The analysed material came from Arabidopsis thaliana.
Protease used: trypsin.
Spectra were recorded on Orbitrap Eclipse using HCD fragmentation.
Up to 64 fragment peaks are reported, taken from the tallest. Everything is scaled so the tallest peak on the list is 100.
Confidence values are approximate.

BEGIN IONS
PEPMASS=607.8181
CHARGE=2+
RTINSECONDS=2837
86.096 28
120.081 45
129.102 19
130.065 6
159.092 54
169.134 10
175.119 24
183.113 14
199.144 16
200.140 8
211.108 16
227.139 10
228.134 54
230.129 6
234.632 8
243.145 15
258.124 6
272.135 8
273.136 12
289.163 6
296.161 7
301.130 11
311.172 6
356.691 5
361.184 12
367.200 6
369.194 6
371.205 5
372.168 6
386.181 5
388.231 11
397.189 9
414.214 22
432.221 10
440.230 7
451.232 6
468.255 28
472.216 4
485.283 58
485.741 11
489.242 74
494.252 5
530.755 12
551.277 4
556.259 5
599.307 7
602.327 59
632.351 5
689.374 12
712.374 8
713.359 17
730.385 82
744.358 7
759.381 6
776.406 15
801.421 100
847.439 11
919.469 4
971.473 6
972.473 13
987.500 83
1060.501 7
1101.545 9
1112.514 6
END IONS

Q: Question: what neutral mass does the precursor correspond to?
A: Take the m/z, subtract 1.00728, multiply what remains by 2, and you get 1213.622 Da.

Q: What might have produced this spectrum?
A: LNWAQLGAGER (confidence 0.99)

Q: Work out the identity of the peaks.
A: 86.096 is immonium L/I, 159.092 is immonium W, 175.119 is y(1), 200.140 is a(2), 211.108 is b(2)-NH3, 228.134 is b(2), 230.129 is internal WA-CO, 258.124 is internal WA, 273.136 is internal NW-CO, 301.130 is internal NW, 356.691 is y(7)-H2O 2+, 361.184 is y(3), 372.168 is internal NWA, 386.181 is internal WAQ, 397.189 is b(3)-NH3, 414.214 is b(3), 432.221 is y(4), 472.216 is y(5)-NH3, 485.741 is y(9)-NH3 2+, 489.242 is y(5), 494.252 is y(9) 2+, 551.277 is y(10) 2+, 599.307 is precursor-NH3 2+, 602.327 is y(6), 712.374 is y(7)-H2O, 713.359 is y(7)-NH3, 730.385 is y(7), 801.421 is y(8), 987.500 is y(9), 1101.545 is y(10)

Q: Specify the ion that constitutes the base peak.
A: Peak m/z 801.421 -> y(8): the last 8 residues (AQLGAGER), charge 1+.

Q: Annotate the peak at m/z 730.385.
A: The m/z 730.385 peak is y(7), meaning the last 7 residues (QLGAGER), charge 1+.

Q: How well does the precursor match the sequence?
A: The error is +1.1 ppm, given a calculated m/z of 607.8175.

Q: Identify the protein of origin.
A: Polyadenylate-binding protein RBP45C (RBP45C, Q93W34), residues 155 to 165 (not unique: other genes encoding it, 3).